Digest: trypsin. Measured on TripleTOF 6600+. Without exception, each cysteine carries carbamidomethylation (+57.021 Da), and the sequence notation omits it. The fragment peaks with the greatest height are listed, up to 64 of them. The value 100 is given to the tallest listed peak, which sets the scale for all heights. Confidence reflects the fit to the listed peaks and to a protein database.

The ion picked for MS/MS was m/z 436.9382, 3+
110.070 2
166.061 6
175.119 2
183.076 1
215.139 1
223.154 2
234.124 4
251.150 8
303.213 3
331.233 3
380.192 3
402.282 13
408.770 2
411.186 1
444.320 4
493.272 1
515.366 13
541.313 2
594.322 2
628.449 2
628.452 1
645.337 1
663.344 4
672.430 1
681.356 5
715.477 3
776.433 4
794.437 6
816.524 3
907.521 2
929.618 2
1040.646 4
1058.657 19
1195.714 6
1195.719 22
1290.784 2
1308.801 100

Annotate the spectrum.
mz,ion
175.119,y1
303.213,y2
402.282,y3
515.366,y4
628.449,y5
715.477,y6
816.524,y7
408.770,y7^2
929.618,y8
1058.657,y9
1195.714,y10
251.150,b2
380.192,b3
493.272,b4
594.322,b5
681.356,b6
794.437,b7
907.521,b8
1040.646,y9-H2O
663.344,b6-H2O
776.433,b7-H2O
223.154,a2
1308.801,p
215.139,internal-LT
110.070,immonium H

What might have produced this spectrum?
IHELTSLIVKR
Confidence: 99%

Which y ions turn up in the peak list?
y1, y2, y3, y4, y5, y6, y7, y8, y9 and y10.

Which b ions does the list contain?
b2, b3, b4, b5, b6, b7 and b8.

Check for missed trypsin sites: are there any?
The chain stayed uncut after K10, which makes 1.